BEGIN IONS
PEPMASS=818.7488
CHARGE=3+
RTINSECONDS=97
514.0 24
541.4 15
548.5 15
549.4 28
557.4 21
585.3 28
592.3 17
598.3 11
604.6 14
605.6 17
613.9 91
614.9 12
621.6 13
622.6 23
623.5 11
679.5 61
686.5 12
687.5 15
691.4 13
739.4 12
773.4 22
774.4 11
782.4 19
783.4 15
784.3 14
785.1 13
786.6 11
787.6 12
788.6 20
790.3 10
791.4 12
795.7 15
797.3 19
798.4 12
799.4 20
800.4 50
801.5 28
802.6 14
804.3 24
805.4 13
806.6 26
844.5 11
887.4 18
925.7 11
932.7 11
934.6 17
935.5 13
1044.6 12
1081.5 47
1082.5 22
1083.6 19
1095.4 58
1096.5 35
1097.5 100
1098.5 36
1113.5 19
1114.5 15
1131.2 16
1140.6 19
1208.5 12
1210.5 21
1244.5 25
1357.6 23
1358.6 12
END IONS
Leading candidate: QGAVSAAPFGSASILPISWM[Dioxidation]YIR, probability 0.30; QGAVSAAPFGSASILPISW[Dioxidation]MYIR, probability 0.10; something unlisted, probability 0.60
Same sequence; the site is what is uncertain.
Observed mass: 2453.225 Da
Annotation (best match): 549.4 (y8²⁺) | 585.3 (b7) | 613.9 (b14-H2O²⁺ or y4) | 679.5 (b15²⁺) | 800.4 (y5) | 801.5 (y5 isotope) | 887.4 (y6) | 1044.6 (b12) | 1097.5 (y8) | 1098.5 (y8 isotope) | 1140.6 (b22²⁺) | 1210.5 (y9) | 1244.5 (b14) | 1357.6 (b15) | 1358.6 (b15 isotope)

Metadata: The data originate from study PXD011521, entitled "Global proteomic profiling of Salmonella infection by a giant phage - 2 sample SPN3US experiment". Digestion enzyme: trypsin. The instrument used was LTQ Orbitrap Velos. Expect fragment mass errors of up to 0.5 m/z.